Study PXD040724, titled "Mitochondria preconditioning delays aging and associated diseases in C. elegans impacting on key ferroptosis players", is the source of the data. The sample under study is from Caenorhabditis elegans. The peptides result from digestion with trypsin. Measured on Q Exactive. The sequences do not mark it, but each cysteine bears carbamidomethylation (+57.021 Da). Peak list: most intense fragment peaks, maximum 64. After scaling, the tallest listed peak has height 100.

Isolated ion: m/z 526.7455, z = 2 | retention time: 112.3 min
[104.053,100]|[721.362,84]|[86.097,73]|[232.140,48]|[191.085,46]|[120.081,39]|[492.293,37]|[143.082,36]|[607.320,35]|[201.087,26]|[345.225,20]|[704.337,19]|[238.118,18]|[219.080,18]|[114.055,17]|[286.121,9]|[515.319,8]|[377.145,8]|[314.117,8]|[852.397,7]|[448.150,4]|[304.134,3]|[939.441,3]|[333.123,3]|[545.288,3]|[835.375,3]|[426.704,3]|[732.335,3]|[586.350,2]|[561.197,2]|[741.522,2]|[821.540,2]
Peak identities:
y2 232.140
y3 345.225
y4 492.293
y5 607.320
y6 721.362
y7 852.397
y7 2+ 426.704
y8 939.441
b1 114.055
b2 201.087
b5 561.197
y6-NH3 704.337
y7-NH3 835.375
b3-H2O 314.117
a3 304.134
internal SM-CO 191.085
internal SM 219.080
internal SMN 333.123
internal NDF 377.145
internal SMND 448.150
immonium L/I 86.097
immonium M 104.053
immonium F 120.081
Peptide: [+42.0106]-ASMNDFIGR
Assignment confidence: 0.99
Modifications: acetylation on the N-terminus; Formula: C44H69N13O15S; Calculated mass: 1051.4757 Da; Error: +0.7 ppm; Explained intensity: 88%; Bond coverage: 7 of 8; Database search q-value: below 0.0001; Observed mass: 1051.476 Da